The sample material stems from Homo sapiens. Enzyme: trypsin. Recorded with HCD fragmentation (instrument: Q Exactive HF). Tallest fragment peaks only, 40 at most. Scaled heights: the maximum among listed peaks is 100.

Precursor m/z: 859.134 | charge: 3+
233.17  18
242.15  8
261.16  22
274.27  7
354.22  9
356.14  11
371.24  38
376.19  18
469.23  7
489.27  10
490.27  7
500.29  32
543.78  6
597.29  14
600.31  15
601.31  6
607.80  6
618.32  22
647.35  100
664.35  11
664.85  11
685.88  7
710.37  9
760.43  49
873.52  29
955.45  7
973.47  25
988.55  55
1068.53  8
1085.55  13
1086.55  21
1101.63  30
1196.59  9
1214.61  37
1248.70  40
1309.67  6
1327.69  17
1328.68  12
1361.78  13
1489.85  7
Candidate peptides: {"FLAGTQPEEIQIFLDLLFEPVR": "99%"}
PTMs: none | Chemical formula: C122H187N27O34 | Monoisotopic mass: 2574.3734 Da | Explained intensity: 89% | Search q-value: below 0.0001 | Protein's organism: Homo sapiens | Residues whose order the peaks leave open: F1-L2, A3-T5, P7-E9, P20-R22
Ion assignments: 647.35 y5, 988.55 y8, 760.43 y6, 1248.70 y10, 371.24 y3, 1214.61 b11, 500.29 y4, 1101.63 y9, 873.52 y7, 973.47 b9, 618.32 b6, 261.16 b2, 1086.55 b10, 233.17 a2, 376.19 int. FLD, 1327.69 b12, 600.31 b6-H2O, 597.29 int. PEEIQ, 1361.78 y11, 356.14 int. PEE, 489.27 int. IFLD, 354.22 y3-NH3, 1196.59 b11-H2O, 1068.53 b10-H2O, 242.15 int. IQ, 955.45 b9-H2O, 469.23 int. PEEI, 490.27 b5, 1489.85 y12, 1309.67 b12-H2O